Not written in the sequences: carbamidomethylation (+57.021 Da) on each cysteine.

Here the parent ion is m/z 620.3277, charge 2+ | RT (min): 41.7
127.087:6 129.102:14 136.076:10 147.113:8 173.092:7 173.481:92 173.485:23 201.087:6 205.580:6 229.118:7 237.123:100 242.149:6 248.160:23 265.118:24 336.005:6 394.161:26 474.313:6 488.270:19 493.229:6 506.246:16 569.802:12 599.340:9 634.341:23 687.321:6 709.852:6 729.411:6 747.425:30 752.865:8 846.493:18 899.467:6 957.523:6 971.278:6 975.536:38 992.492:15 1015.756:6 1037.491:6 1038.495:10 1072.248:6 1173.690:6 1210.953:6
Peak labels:
129.102 → y1-H2O
136.076 → immonium Y
147.113 → y1
229.118 → int. EV
237.123 → a2
248.160 → y2
265.118 → b2
394.161 → b3
488.270 → y8(2+)
493.229 → b4
506.246 → y4
569.802 → y9(2+)
634.341 → y5
729.411 → y6-H2O
747.425 → y6
846.493 → y7
957.523 → y8-H2O
975.536 → y8
992.492 → b8
Proposed peptide: TYEVLKEETK
Conf.: 99%
Competing matches: none close
Modified residues: none | Formula: C55H90N12O20 | Calculated mass: 1238.6394 Da | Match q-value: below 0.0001 | Stretches of unproven order: none

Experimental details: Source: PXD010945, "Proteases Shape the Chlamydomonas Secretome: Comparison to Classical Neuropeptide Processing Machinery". The sample comes from Chlamydomonas reinhardtii. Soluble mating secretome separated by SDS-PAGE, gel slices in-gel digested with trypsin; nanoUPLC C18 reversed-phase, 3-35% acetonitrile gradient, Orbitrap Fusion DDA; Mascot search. Sample details: material: soluble secretome of mating gametes; extract: SDS-PAGE gel slice, tryptic digest. The peptides result from digestion with trypsin. Instrument used: Orbitrap Fusion. Fragmentation used: HCD.